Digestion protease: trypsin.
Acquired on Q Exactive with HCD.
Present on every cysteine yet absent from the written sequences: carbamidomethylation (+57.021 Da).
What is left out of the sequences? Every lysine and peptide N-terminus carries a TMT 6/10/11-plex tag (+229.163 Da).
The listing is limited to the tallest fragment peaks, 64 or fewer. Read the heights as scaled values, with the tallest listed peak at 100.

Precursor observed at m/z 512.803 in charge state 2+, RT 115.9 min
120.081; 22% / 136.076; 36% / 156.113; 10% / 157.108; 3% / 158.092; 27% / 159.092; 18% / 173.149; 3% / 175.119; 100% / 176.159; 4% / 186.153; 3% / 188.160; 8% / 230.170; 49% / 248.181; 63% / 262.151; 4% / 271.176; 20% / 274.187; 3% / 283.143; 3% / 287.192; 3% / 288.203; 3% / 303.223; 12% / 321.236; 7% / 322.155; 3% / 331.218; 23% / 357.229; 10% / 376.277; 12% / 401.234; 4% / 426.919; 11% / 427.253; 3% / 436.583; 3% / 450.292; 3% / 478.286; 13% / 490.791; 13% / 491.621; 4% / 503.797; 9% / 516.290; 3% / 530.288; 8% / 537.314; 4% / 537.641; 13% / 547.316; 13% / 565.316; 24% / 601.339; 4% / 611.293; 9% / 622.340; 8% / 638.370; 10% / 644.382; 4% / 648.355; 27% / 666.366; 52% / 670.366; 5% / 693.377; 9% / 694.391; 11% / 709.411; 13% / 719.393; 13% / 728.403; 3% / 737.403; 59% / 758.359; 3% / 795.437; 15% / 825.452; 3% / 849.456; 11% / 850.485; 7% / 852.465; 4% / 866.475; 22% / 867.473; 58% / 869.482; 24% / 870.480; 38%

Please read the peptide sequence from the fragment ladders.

Neutral mass 1023.591 Da (precursor m/z 512.803, 2+).

y series, read from the C-terminus, starting from water plus a proton (19.018):
y1 175.119: +156.101 = R
y2 288.203: +113.084 = L/I
y? 547.316: +259.113 = a mass that would fit C(+57.02) + V, or M + Q
y? 694.391: +147.075 = F
The last y ion falls 330.21 short of MH+, which corresponds to T with the terminal +229.16

The b ions, taken from the N-terminus, build up from a proton (1.007):
b1 331.218: +330.211 = T with the terminal +229.16
b2 478.286: +147.068 = F
b3 565.316: +87.030 = S
b4 666.366: +101.050 = T
b5 737.403: +71.037 = A
b6 850.485: +113.082 = L/I
Difference between MH+ less water and the last b ion: 156.10 = R

Peptide: TFSTALR | calculated mass: 1023.592 Da. Telling L from I takes more than these masses.

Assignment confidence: 0.99
What each peak is: imm(F) (120.081); y_1-18 (157.108); y_1-17 (158.092); y_1 (175.119); cleaved tag (230.170); y_2-17 (271.176); y_2 (288.203); a_1 (303.223); b_1 (331.218); a_2 (450.292); b_2 (478.286); precursor-18^2 (503.797); y_5-17 (530.288); y_5 (547.316); b_3 (565.316); a_4 (638.370); b_4-18 (648.355); b_4 (666.366); y_6 (694.391); a_5 (709.411); b_5-18 (719.393); b_5 (737.403); b_6 (850.485)